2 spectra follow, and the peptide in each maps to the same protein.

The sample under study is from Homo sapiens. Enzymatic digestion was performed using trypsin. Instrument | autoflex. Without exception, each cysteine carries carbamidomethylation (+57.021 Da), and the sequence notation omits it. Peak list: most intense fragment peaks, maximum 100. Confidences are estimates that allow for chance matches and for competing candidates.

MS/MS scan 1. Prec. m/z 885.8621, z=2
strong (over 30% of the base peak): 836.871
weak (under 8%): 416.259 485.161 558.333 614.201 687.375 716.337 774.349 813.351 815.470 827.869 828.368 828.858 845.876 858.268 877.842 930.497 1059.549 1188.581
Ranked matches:
1. GS[+79.9663]DNEEEDKEAAQLR | 0.99
Identified fragments:
836.871  parent-H3PO4++
716.337  y12++
687.375  y6
558.333  y5
930.497  y8
815.470  y7
614.201  b6-H3PO4
416.259  y3
858.268  b8-H3PO4
1188.581  y10
485.161  b5-H3PO4

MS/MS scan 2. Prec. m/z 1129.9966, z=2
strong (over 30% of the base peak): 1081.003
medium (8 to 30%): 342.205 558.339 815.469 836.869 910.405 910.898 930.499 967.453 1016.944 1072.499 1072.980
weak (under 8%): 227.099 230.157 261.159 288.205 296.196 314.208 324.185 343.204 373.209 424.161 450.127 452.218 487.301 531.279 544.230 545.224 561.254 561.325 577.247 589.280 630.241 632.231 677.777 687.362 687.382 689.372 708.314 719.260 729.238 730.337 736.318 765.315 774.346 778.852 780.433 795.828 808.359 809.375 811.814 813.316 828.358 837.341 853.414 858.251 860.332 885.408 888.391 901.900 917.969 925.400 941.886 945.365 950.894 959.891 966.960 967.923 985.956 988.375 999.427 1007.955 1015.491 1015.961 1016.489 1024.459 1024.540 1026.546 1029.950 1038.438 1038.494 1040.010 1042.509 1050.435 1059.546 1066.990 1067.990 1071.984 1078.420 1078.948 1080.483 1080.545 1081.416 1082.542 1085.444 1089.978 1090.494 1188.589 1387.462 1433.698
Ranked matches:
1. IDLFGS[+79.9663]DNEEEDKEAAQLR | 0.99
Identified fragments:
1081.003  parent-H3PO4++
836.869  y15-H3PO4++
342.205  b3
558.339  y5
930.499  y8
910.405  y16-H3PO4++
815.469  y7
487.301  y4
687.382  y6
1059.546  y9
966.960  y17-H3PO4++
1024.459  y18-H3PO4++
808.359  y14-H3PO4++
1188.589  y10
730.337  b7-H3PO4
314.208  a3
950.894  y16-NH3++
261.159  int LF
288.205  y2

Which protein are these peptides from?
Elongation factor 1-delta (EEF1D, P29692).

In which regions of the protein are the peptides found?
IDLFGSDNEEEDKEAAQLR (157-175), GSDNEEEDKEAAQLR (161-175).

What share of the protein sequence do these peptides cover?
Coverage by residue: 19 of 281 (7%).